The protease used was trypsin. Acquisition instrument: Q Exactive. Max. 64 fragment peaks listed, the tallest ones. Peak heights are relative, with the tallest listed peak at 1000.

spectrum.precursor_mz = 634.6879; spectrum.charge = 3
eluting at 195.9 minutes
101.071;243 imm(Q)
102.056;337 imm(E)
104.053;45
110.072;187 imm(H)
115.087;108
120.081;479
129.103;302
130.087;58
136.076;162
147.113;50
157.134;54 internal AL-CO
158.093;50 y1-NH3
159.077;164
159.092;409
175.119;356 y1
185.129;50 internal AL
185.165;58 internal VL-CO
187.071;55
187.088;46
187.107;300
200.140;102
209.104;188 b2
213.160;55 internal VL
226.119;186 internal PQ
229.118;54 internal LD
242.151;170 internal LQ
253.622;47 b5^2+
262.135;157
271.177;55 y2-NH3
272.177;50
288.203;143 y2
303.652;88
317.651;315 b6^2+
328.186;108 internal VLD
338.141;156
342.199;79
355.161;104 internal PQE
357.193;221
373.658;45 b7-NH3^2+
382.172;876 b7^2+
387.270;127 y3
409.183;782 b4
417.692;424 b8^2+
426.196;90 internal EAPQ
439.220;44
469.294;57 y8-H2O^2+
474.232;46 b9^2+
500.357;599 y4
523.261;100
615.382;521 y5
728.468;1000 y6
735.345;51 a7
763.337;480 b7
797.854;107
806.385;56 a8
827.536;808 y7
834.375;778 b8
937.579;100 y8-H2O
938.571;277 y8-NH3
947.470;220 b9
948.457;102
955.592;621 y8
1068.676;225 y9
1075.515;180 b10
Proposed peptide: HAEAPQEALQVLDIVLR
Conf.: 99%
PTMs: none
Mass error: +2.5 ppm
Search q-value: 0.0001
Order not fixed by the main ion series: H1-A2, E3-A4